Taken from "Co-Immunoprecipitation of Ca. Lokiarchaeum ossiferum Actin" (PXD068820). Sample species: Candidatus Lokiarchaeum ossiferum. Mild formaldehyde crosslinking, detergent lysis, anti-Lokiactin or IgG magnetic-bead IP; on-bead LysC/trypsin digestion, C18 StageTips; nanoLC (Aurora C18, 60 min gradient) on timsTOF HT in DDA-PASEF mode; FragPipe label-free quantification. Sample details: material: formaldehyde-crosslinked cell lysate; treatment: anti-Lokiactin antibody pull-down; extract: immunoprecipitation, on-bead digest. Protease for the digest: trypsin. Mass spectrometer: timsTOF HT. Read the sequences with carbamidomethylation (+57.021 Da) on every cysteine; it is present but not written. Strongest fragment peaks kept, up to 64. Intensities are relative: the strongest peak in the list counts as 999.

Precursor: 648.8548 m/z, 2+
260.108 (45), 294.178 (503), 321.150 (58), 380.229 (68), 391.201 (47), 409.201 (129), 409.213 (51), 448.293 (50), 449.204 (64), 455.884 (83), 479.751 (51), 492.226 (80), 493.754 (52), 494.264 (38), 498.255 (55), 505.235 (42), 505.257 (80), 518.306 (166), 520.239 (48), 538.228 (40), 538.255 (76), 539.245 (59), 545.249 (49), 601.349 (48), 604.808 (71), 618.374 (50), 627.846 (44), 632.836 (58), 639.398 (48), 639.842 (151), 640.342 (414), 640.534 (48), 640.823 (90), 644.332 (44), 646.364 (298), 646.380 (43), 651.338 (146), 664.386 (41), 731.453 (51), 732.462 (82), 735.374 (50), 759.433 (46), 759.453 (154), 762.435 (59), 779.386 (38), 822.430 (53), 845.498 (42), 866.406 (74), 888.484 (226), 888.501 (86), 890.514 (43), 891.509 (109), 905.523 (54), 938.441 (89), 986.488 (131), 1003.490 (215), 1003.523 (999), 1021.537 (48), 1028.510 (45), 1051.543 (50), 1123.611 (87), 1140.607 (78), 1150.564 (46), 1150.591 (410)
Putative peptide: RITFQLEDFK - secure, 99%
Modified residues: none | Chemical formula: C60H93N15O17 | Monoisotopic mass: 1295.6874 Da | Bonds covered: 7 of 9 | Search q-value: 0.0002 | Protein match: Uncharacterized protein (NEF87_002057, A0ABY6HTU5) | Position in protein: 67-76 | Taxon: Candidatus Lokiarchaeum | Neutral mass: 1295.695 Da | Residues the ladder does not order: I2-F4
Identified fragments: [(294.18, "y2"), (409.21, "y3"), (538.26, "y4"), (651.34, "y5"), (779.39, "y6"), (1140.61, "y9"), (518.31, "b4"), (646.36, "b5"), (759.45, "b6"), (380.23, "b6^2"), (888.50, "b7"), (1003.52, "b8"), (1150.59, "b9"), (391.20, "y3-H2O"), (520.24, "y4-H2O"), (505.26, "y8-H2O^2"), (986.49, "b8-NH3"), (493.75, "b8-NH3^2"), (618.37, "a5"), (731.45, "a6"), (639.84, "precursor-H2O^2"), (640.34, "precursor-NH3^2")]